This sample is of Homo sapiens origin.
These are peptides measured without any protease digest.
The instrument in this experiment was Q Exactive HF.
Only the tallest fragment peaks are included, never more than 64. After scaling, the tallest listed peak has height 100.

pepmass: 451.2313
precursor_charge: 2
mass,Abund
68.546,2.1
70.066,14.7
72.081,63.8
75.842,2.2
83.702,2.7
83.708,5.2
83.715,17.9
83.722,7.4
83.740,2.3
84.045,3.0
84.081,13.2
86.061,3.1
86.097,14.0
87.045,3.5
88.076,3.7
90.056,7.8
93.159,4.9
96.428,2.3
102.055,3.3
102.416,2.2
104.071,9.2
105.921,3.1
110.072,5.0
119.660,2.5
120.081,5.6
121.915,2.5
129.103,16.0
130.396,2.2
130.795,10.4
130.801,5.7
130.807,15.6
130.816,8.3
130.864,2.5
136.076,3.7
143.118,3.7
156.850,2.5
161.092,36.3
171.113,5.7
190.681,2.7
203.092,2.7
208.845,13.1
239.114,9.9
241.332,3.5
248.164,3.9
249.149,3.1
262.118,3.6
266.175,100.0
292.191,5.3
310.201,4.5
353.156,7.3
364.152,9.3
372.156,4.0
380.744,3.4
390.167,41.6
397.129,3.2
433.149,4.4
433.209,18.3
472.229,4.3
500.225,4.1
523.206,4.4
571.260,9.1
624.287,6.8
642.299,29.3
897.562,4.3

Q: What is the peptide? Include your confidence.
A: THNFAAVAA [high, 99%]

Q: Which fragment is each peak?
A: 72.08: V immonium | 161.09: y2 | 642.30: b6 | 239.11: b2 | 571.26: b5 | 90.06: y1 | 353.16: b3 | 624.29: b6-H2O | 120.08: F immonium | 110.07: H immonium | 472.23: a4 | 500.23: b4

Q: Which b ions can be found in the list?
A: b2, b3, b4, b5 and b6.

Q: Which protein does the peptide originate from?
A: mRNA decay activator protein ZFP36L2 (ZFP36L2, P47974), residues 380 to 388.

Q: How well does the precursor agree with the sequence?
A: Against the calculated m/z of 451.2300, the error is +3.0 ppm.